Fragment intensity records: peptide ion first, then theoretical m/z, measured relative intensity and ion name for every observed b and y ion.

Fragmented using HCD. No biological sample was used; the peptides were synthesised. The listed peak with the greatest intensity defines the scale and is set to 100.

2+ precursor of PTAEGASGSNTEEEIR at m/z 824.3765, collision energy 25
175.119 / 17 y1; 199.108 / 28 b2; 270.145 / 29 b3; 288.203 / 18 y2; 399.187 / 57 b4; 417.246 / 12 y3
456.209 / 12 b5; 527.246 / 40 b6; 546.288 / 10 y4; 614.278 / 24 b7; 625.286 / 7 y12^2; 671.299 / 8 b8
689.808 / 6 y13^2; 725.326 / 33 y14^2; 758.332 / 7 b9; 775.850 / 13 y15^2; 776.378 / 15 y6; 890.421 / 18 y7
977.453 / 20 y8; 1034.475 / 77 y9; 1102.465 / 6 b12; 1121.507 / 100 y10; 1192.544 / 30 y11; 1231.507 / 8 b13
1249.566 / 81 y12; 1360.550 / 7 b14; 1378.608 / 45 y13; 1449.645 / 32 y14

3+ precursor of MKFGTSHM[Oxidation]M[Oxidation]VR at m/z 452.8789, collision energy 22
175.119 / 2 y1; 260.143 / 11 b2; 353.162 / 1 y5^2; 395.189 / 2 b7^2; 396.678 / 1 y6^2; 407.211 / 3 b3
421.223 / 1 y3; 447.202 / 11 y7^2; 475.713 / 13 y8^2; 542.225 / 1 b9^2; 549.247 / 100 y9^2; 568.258 / 3 y4
613.294 / 21 y10^2; 705.317 / 1 y5

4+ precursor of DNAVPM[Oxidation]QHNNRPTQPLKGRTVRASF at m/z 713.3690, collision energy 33
166.086 / 1 y1; 230.077 / 85 b2; 253.118 / 1 y2; 301.114 / 99 b3; 400.183 / 6 b4; 616.367 / 1 y11^2
648.029 / 3 y17^3; 680.373 / 2 y6; 693.715 / 7 y18^3; 736.402 / 10 y19^3; 779.447 / 6 y14^2; 785.413 / 6 y20^3
817.764 / 100 y21^3; 850.787 / 6 y22^3; 874.466 / 4 y23^3

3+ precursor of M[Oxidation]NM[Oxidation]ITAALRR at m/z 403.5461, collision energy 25
175.119 / 16 y1; 222.656 / 1 y3^2; 258.174 / 4 y4^2; 262.086 / 12 b2; 293.693 / 15 y5^2; 331.220 / 1 y2
344.217 / 83 y6^2; 400.759 / 100 y7^2; 409.121 / 5 b3; 444.304 / 1 y3; 474.276 / 68 y8^2; 515.341 / 1 y4
517.760 / 1 b9^2; 522.205 / 1 b4; 531.298 / 58 y9^2; 586.378 / 1 y5; 687.426 / 2 y6

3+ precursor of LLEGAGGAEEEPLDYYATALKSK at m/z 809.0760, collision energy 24
147.113 / 2 y1; 227.175 / 100 b2; 234.145 / 10 y2; 356.218 / 23 b3; 362.240 / 10 y3; 413.239 / 7 b4
441.258 / 3 y8^2; 475.324 / 6 y4; 484.277 / 18 b5; 522.790 / 5 y9^2; 541.298 / 6 b6; 546.361 / 7 y5
580.303 / 5 y10^2; 598.320 / 2 b7; 647.409 / 13 y6; 669.357 / 4 b8; 685.372 / 31 y12^2; 718.446 / 16 y7
749.893 / 9 y13^2; 798.399 / 3 b9; 814.414 / 14 y14^2; 878.936 / 24 y15^2; 881.509 / 12 y8; 914.454 / 16 y16^2
927.442 / 4 b10; 942.965 / 25 y17^2; 971.476 / 81 y18^2; 1006.994 / 19 y19^2; 1035.505 / 66 y20^2; 1044.572 / 12 y9
1056.484 / 10 b11; 1100.026 / 76 y21^2; 1156.568 / 6 y22^2; 1159.599 / 9 y10; 1266.621 / 1 b13; 1272.683 / 2 y11
1369.736 / 24 y12; 1381.648 / 3 b14; 1498.779 / 5 y13; 1544.712 / 1 b15; 1627.821 / 3 y14; 1756.864 / 1 y15

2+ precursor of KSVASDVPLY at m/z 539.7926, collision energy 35
182.081 / 62 y1; 216.134 / 1 b2; 294.653 / 1 b6^2; 295.165 / 12 y2; 315.203 / 3 b3; 344.187 / 3 b7^2
386.240 / 4 b4; 392.218 / 29 y3; 392.714 / 3 b8^2; 449.256 / 1 b9^2; 473.272 / 4 b5; 491.286 / 1 y4
588.299 / 27 b6; 606.313 / 1 y5; 687.367 / 100 b7; 784.420 / 3 b8; 897.504 / 14 b9

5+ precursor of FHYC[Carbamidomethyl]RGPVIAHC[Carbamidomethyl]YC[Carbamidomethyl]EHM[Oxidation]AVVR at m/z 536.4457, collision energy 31
175.119 / 30 y1; 274.187 / 14 y2; 285.135 / 100 b2; 296.168 / 6 y5^2; 364.697 / 9 y6^2; 373.256 / 25 y3
382.668 / 3 b5^2; 411.179 / 5 b6^2; 444.293 / 67 y4; 446.889 / 11 b11^3; 447.523 / 7 y10^3; 448.198 / 12 b3
459.706 / 5 b7^2; 493.209 / 15 y11^3; 500.233 / 10 b12^3; 509.234 / 56 y8^2; 509.240 / 56 b8^2; 516.888 / 4 y12^3
554.583 / 6 y13^3; 554.587 / 6 b13^3; 565.782 / 29 b9^2; 587.606 / 4 y14^3; 590.766 / 29 y9^2; 591.328 / 21 y5
601.300 / 38 b10^2; 607.931 / 3 b14^3; 650.945 / 13 b15^3; 669.830 / 9 b11^2; 670.781 / 38 y10^2; 696.631 / 7 b16^3
728.387 / 8 y6; 739.310 / 15 y11^2; 744.341 / 6 y18^3; 769.322 / 3 b18^3; 774.829 / 8 y12^2; 798.696 / 5 y19^3
831.371 / 7 y13^2; 831.377 / 7 b13^2; 857.430 / 6 y7; 911.392 / 4 b14^2; 975.913 / 5 b15^2; 1017.460 / 6 y8
1017.472 / 6 b8; 1201.594 / 6 b10

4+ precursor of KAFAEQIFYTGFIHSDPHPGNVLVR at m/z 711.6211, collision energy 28
175.119 / 6 y1; 200.139 / 3 b2; 274.187 / 2 y2; 338.177 / 2 b6^2; 347.208 / 2 b3; 377.732 / 21 y7^2
387.271 / 2 y3; 394.719 / 1 b7^2; 418.245 / 2 b4; 443.234 / 1 y12^3; 446.262 / 8 y8^2; 468.253 / 2 b8^2
480.928 / 1 y13^3; 494.788 / 100 y9^2; 529.951 / 1 y14^3; 547.287 / 4 b5; 548.958 / 1 y15^3; 552.301 / 1 y10^2
582.641 / 2 y16^3; 595.817 / 3 y11^2; 600.383 / 1 y5; 628.819 / 1 b11^2; 636.995 / 1 y17^3; 657.404 / 5 y6
664.347 / 12 y12^2; 675.346 / 9 b6; 697.343 / 3 b18^3; 702.353 / 2 b12^2; 720.889 / 5 y13^2; 754.457 / 80 y7
788.430 / 12 b7; 794.423 / 2 y14^2; 822.934 / 9 y15^2; 827.425 / 4 b14^2; 857.432 / 1 b23^3; 870.941 / 1 b15^2
873.458 / 9 y16^2; 882.115 / 1 y23^3; 928.454 / 63 b16^2; 935.499 / 8 b8; 954.989 / 6 y17^2; 976.981 / 1 b17^2
988.569 / 8 y9; 1028.524 / 6 y18^2; 1045.510 / 4 b18^2; 1085.066 / 2 y19^2; 1098.562 / 2 b9; 1199.609 / 1 b10
1256.631 / 1 b11; 1403.699 / 1 b12

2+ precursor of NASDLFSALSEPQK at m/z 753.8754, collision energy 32
147.113 / 4 y1; 186.087 / 40 b2; 273.119 / 5 b3; 275.171 / 4 y2; 372.224 / 100 y3; 388.146 / 23 b4
588.299 / 26 y5; 648.299 / 2 b6; 701.383 / 18 y6; 735.331 / 1 b7; 772.420 / 18 y7; 806.368 / 2 b8
859.452 / 51 y8; 919.452 / 1 b9; 1006.520 / 44 y9; 1119.604 / 11 y10; 1234.631 / 12 y11; 1321.663 / 18 y12
1392.701 / 1 y13

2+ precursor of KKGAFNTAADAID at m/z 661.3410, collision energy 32
134.045 / 5 y1; 247.129 / 45 y2; 257.197 / 6 b2; 314.219 / 1 b3; 318.166 / 3 y3; 374.211 / 3 b7^2
385.256 / 6 b4; 409.730 / 14 b8^2; 433.193 / 1 y4; 445.248 / 13 b9^2; 502.762 / 100 b10^2; 504.230 / 1 y5
532.324 / 8 b5; 538.280 / 98 b11^2; 575.267 / 1 y6; 594.822 / 20 b12^2; 646.367 / 8 b6; 747.415 / 8 b7
818.452 / 13 b8; 889.489 / 13 b9; 1004.516 / 22 b10; 1075.553 / 86 b11; 1188.637 / 1 b12; 1193.580 / 1 y12

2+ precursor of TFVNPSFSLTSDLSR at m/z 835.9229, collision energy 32
175.119 / 3 y1; 249.123 / 55 b2; 262.151 / 3 y2; 348.192 / 11 b3; 375.235 / 12 y3; 462.235 / 5 b4
490.262 / 2 y4; 577.294 / 7 y5; 605.309 / 16 y11^2; 662.331 / 2 y12^2; 678.342 / 17 y6; 791.426 / 9 y7
878.458 / 29 y8; 1025.526 / 18 y9; 1094.552 / 2 b10; 1112.558 / 18 y10; 1209.611 / 100 y11; 1323.654 / 31 y12
1422.722 / 11 y13

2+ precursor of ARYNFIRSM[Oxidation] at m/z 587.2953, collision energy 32
166.053 / 35 y1; 228.146 / 36 b2; 253.085 / 42 y2; 409.186 / 14 y3; 461.256 / 100 b7^2; 504.772 / 30 b8^2
505.252 / 36 b4; 522.270 / 22 y4; 652.320 / 68 b5; 669.339 / 21 y5; 765.404 / 63 b6; 783.382 / 27 y6
946.445 / 56 y7; 1008.537 / 8 b8

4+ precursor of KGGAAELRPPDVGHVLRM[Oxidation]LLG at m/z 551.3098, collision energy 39
186.124 / 10 b2; 189.123 / 34 y2; 314.177 / 6 b7^2; 392.227 / 14 b8^2; 440.754 / 6 b9^2; 462.581 / 14 b14^3
477.781 / 14 y8^2; 514.262 / 14 b6; 546.793 / 87 b11^2; 585.332 / 17 b17^3; 596.328 / 10 b12^2; 605.344 / 11 y5
624.838 / 100 b13^2; 627.346 / 10 b7; 630.352 / 7 y17^3; 634.344 / 12 b18^3; 693.368 / 20 b14^2; 718.428 / 36 y6
783.447 / 9 b8; 817.496 / 31 y7; 877.495 / 19 b17^2